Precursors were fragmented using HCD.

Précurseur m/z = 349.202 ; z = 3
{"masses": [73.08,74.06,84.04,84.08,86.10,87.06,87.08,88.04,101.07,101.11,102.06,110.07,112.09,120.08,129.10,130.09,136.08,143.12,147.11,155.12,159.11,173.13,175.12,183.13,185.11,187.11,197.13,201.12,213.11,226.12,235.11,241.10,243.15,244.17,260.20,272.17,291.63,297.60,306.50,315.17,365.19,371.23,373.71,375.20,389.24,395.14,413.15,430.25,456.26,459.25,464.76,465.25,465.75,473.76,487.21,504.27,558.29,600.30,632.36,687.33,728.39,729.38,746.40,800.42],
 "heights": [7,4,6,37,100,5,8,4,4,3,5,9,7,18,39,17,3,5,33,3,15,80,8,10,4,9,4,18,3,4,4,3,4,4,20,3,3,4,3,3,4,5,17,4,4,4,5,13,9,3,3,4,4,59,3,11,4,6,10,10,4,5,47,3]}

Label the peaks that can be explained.
147.11 y(1) +K, 74.06 y(1)^2+, 260.20 y(2) +L, 389.24 y(3) +E, 504.27 y(4) +D, 632.36 y(5) +K, 746.40 y(6) +N, 373.71 y(6)^2+, 430.25 y(7)^2+ +I, 473.76 y(8)^2+ +S, 187.11 b(2) +VS, 129.10 y(1)-18, 130.09 y(1)-17, 371.23 y(3)-18, 728.39 y(6)-18, 729.38 y(6)-17, 365.19 y(6)-17^2+, 464.76 y(8)-18^2+, 465.25 y(8)-17^2+, 159.11 a(2), 173.13 int SI-28, 201.12 int SI, 243.15 int NK, 315.17 int SIN, 84.04 immonium E-18, 84.08 immonium K-17, 86.10 immonium L/I, 87.06 immonium N, 88.04 immonium D, 101.11 immonium K, 102.06 immonium E

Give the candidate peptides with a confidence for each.
VSINKDELK
Match confidence: 99%

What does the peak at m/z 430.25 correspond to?
m/z 430.25 corresponds to y(7)^2+, i.e. the last 7 residues (INKDELK), charge 2+.

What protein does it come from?
Negative elongation factor C/D (NELFCD, Q8IXH7), residues 376 to 384.